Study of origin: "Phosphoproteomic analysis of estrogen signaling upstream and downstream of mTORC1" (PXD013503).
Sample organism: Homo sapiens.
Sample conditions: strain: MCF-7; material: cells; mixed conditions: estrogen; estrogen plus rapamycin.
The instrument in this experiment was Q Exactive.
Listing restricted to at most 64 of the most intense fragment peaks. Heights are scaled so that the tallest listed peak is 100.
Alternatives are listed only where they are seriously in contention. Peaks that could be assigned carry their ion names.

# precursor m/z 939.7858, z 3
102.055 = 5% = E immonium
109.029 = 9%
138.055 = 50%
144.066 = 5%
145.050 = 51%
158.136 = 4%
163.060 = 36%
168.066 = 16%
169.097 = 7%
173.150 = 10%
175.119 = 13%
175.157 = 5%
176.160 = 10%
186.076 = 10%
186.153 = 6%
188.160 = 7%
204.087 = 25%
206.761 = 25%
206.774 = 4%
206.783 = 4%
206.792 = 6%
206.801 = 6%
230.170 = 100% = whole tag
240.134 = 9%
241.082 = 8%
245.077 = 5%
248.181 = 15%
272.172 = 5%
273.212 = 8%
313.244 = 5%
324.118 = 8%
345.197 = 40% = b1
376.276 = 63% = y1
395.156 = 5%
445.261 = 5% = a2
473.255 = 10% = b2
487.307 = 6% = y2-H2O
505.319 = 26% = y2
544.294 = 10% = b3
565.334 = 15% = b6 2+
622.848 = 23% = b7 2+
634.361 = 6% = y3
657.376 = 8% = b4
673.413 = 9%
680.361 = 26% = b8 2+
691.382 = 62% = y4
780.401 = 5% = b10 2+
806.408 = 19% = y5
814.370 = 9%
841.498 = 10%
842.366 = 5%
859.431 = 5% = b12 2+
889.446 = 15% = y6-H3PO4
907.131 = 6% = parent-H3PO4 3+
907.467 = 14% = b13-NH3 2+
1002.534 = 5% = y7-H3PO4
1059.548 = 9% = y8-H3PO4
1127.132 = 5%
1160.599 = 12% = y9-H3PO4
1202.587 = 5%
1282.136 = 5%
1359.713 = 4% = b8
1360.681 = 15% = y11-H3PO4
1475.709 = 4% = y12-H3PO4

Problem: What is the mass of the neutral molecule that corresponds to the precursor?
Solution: Evaluating 3 × (m/z − 1.00728) gives 2816.336 Da.

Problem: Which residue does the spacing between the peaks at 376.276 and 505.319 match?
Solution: The spacing of 129.043 matches glutamate (E), whose residue mass is 129.043.

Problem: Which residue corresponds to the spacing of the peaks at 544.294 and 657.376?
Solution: The match is leucine or isoleucine (L/I): gap 113.082, residue mass 113.084.

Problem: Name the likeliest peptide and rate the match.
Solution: [TMT6plex]-DQALK[TMT6plex]DDDAETGLT[Phospho]DGEEK[TMT6plex]
Conf.: probable
Other candidates: -